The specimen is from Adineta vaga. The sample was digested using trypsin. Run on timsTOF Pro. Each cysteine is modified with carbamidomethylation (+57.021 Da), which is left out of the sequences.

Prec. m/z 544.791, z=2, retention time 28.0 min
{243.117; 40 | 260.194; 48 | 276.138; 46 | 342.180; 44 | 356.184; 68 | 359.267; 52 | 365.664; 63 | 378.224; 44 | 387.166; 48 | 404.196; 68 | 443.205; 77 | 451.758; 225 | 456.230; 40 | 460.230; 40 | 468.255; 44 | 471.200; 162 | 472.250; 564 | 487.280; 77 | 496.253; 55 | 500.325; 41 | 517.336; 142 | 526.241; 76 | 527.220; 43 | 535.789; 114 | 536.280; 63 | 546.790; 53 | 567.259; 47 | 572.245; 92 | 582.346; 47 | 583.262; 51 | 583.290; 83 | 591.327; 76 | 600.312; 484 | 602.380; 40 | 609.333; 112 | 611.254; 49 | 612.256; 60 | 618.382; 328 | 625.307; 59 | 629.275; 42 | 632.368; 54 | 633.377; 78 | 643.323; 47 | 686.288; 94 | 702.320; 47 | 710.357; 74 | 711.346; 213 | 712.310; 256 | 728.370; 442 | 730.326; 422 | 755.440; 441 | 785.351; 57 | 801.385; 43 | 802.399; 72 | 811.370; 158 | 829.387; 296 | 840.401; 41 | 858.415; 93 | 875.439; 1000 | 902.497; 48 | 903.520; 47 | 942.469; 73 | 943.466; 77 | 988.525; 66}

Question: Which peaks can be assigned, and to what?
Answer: 260.19: y2, 359.27: y3, 517.34: y5, 618.38: y6, 755.44: y7, 378.22: y7²⁺, 902.50: y8, 451.76: y8²⁺, 487.28: y9²⁺, 471.20: b4, 572.25: b5, 629.28: b6, 730.33: b7, 365.66: b7²⁺, 829.39: b8, 942.47: b9, 611.25: b6-H2O, 712.31: b7-H2O, 811.37: b8-H2O, 443.21: a4, 702.32: a7, 535.79: precursor-H2O²⁺, 536.28: precursor-NH3²⁺, 943.47: b9 isotope

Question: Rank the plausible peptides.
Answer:
* DAFHTGTVLK (prob. 99%)
Looks chimeric with: VIFQQPAER (2+), giving 472.25: y4, 600.31: y5, 728.37: y6, 875.44: y7, 988.53: y8